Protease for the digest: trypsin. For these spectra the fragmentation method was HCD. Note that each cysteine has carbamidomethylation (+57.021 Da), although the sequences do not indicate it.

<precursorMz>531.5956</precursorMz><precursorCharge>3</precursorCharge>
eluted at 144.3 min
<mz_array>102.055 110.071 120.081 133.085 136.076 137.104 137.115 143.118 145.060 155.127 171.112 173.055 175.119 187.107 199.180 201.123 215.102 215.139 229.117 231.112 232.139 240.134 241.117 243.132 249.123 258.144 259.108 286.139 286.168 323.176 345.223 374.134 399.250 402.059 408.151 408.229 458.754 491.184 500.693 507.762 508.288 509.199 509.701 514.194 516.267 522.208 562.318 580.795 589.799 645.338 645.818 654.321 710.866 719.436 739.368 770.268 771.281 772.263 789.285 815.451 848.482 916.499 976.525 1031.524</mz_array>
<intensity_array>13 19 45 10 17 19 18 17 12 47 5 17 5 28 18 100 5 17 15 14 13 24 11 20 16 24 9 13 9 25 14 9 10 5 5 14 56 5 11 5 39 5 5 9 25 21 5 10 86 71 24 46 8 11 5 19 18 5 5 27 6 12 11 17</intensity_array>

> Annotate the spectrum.
y1 at 175.119, y2 at 232.139, y3 at 345.223, y4 at 508.288, y5 at 645.338, y5++ at 323.176, y7 at 815.451, y7++ at 408.229, y8 at 916.499, y8++ at 458.754, y9 at 1031.524, y9++ at 516.267, y10++ at 589.799, y11++ at 654.321, y12++ at 710.866, y13++ at 739.368, b2 at 173.055, b3 at 286.139, y10-H2O++ at 580.795, a2 at 145.060, a3 at 258.144, internal GL-CO at 143.118, internal GL at 171.112, internal LE-CO at 215.139, internal LE at 243.132, immonium E at 102.055, immonium H at 110.071, immonium F at 120.081, immonium Y at 136.076

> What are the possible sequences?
{"N[Deamidated]GLEFDTGIHYIGR": "secure"}

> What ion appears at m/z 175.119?
That peak, m/z 175.119, is y1: the last residue (R), charge 1+.

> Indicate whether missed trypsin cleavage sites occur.
No.

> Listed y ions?
y1, y2, y3, y4, y5, y7, y8, y9, y10, y11, y12 and y13.